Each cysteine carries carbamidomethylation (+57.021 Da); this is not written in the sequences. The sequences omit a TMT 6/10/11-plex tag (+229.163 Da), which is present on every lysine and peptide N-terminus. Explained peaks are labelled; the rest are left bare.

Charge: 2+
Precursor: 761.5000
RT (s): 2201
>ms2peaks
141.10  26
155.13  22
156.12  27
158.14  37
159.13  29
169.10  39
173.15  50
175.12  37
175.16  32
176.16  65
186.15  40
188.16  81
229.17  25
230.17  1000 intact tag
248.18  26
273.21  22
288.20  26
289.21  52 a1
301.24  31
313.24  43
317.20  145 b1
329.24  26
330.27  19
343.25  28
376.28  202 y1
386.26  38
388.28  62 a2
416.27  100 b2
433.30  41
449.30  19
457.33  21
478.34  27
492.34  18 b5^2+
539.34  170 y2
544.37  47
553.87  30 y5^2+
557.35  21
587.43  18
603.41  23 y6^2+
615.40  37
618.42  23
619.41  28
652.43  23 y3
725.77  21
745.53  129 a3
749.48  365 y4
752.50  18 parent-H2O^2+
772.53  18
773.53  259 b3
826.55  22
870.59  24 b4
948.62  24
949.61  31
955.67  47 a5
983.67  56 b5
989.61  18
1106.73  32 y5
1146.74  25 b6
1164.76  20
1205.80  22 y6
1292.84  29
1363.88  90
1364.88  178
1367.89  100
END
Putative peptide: SVKPIYK [fairly confident, 90%]
Formula: C64[13C]12H127N12[15N]3O16 | Share of listed intensity explained: 64% | Cleavages seen: 6 of 6 | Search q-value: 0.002 | Taxon: Mus musculus | Observed mass: 1520.985 Da | Stretches of unproven order: none

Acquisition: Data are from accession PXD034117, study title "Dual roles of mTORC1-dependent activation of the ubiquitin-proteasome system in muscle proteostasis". Sample species: Mus musculus. Proteolysis was carried out with trypsin. Acquisition was done on Q Exactive HF.